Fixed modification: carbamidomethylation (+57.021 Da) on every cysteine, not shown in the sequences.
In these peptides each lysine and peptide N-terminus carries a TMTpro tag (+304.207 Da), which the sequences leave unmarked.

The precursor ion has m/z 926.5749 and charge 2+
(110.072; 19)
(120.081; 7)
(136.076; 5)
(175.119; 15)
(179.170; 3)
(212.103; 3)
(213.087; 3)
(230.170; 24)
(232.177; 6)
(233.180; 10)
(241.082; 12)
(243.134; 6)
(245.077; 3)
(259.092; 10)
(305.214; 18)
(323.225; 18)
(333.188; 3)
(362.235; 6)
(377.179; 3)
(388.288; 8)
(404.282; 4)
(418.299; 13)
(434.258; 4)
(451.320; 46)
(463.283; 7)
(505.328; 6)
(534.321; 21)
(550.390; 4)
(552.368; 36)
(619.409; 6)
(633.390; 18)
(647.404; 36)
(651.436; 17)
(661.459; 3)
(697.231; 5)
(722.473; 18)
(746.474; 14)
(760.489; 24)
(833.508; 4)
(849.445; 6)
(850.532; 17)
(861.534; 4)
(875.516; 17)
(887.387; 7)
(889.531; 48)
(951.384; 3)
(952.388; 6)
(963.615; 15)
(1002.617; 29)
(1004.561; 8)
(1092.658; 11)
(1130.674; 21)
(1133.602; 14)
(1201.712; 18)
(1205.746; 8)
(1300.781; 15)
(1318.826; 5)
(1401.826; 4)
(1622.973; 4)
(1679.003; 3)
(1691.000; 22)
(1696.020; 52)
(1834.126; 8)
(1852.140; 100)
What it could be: {"GTALLEIQAVTK": "secure"}
Modifications: only the fixed ones
Formula: C71[13C]14H148N16[15N]4O24
Calculated monoisotopic mass: 1851.1326 Da
Precursor mass error: +1.4 ppm
Backbone bonds with an ion: 11 of 11
From protein: Titin (TTN, A0A9F5I8Y1)
Protein's organism: Python bivittatus
Termini: one end was not made by the enzyme
Stretches of unproven order: none
Peak assignments:
243.134: internal LE
305.214: intact tag
362.235: b1
451.320: y1
463.283: b2
534.321: b3
552.368: y2
619.409: a4
647.404: b4
651.436: y3
722.473: y4
760.489: b5
833.508: y5-NH3
850.532: y5
861.534: a6
889.531: b6
963.615: y6
1002.617: b7
1092.658: y7
1130.674: b8
1201.712: b9
1205.746: y8
1300.781: b10
1318.826: y9
1401.826: b11
1852.140: precursor

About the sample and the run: Sample from Python bivittatus. Digested with trypsin. For these measurements the instrument was Q Exactive HF-X. Peaks come from MaxQuant's processed lists, in which most multiply charged fragments are given as 1+.